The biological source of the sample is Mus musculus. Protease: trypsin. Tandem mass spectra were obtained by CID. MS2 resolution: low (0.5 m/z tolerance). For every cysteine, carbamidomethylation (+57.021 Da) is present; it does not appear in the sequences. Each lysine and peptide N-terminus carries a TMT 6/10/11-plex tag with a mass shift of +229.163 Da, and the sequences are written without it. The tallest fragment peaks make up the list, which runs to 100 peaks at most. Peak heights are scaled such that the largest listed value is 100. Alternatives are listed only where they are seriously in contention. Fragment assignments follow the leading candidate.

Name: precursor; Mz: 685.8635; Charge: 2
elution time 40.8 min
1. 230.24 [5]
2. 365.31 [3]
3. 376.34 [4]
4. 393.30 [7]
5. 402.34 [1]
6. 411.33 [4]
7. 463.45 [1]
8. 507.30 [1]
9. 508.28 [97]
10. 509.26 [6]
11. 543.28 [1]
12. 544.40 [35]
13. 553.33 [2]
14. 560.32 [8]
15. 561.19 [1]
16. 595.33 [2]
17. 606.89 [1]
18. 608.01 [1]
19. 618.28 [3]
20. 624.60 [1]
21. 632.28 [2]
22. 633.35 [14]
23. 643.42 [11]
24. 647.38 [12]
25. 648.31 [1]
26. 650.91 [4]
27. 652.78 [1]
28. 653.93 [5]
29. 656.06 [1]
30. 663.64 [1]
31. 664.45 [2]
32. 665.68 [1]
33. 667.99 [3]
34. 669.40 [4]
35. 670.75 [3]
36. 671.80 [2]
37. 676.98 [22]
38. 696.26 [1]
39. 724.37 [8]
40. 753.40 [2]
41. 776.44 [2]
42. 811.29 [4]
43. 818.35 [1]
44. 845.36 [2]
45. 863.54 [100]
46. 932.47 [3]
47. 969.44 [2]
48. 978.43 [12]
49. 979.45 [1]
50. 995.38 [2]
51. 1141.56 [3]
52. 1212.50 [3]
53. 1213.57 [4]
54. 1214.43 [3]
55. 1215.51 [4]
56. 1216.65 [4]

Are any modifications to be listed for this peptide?
Negative.

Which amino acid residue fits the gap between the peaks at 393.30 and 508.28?
The observed gap, 114.98, agrees with the residue mass of aspartate (D), 115.03.

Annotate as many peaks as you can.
[(365.31, "a1+"), (376.34, "y1+"), (393.30, "b1+"), (508.28, "b2+"), (509.26, "b2+ isotope"), (560.32, "y3+"), (561.19, "y3+ isotope"), (595.33, "b3+"), (664.45, "b4-H2O+"), (676.98, "parent-H2O++"), (776.44, "y5+"), (811.29, "b5+"), (863.54, "y6+"), (978.43, "y7+"), (979.45, "y7+ isotope")]

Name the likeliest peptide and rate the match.
1. YDSSEPSK [0.95]